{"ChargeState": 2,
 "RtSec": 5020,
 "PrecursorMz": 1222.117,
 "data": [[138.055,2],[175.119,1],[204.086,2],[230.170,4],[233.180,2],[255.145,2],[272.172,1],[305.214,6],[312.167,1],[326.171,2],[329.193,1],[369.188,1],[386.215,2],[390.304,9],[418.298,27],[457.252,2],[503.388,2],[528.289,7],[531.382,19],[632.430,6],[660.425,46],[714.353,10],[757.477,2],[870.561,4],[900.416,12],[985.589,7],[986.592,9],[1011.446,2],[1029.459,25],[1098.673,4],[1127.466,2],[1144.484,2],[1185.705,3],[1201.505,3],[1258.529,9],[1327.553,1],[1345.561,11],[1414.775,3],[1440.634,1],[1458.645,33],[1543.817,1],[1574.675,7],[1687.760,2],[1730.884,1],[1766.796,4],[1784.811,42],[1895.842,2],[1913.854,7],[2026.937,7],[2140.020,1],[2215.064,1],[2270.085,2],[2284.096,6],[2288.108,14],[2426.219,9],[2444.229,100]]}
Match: [TMTpro]-LLEPLDLSGGDEGEGEAAGGPR [confident, 99%]
Modified residues: a TMTpro tag on the N-terminus
Explained intensity: 56%
Bond coverage: 19 of 21
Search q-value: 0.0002
Interpreted peaks: y1 at 175.119, y2 at 272.172, y3 at 329.193, y4 at 386.215, y5 at 457.252, y6 at 528.289, y8 at 714.353, y10 at 900.416, y11 at 1029.459, y12 at 1144.484, y13 at 1201.505, y14 at 1258.529, y15 at 1345.561, y16 at 1458.645, b1 at 418.298, b2 at 531.382, b3 at 660.425, b4 at 757.477, b5 at 870.561, b6 at 985.589, b7 at 1098.673, b8 at 1185.705, b11 at 1414.775, b12 at 1543.817, y2-NH3 at 255.145, y3-NH3 at 312.167, y4-NH3 at 369.188, y11-H2O at 1011.446, y12-NH3 at 1127.466, y15-H2O at 1327.553, y16-H2O at 1440.634, y19-NH3 at 1766.796, a1 at 390.304, a2 at 503.388, a3 at 632.430, internal PLD at 326.171, intact tag at 305.214

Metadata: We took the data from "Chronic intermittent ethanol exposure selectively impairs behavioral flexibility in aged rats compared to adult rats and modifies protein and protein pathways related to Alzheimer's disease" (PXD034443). This one is from Rattus norvegicus. The digest was prepared with trypsin. MS used: Q Exactive HF.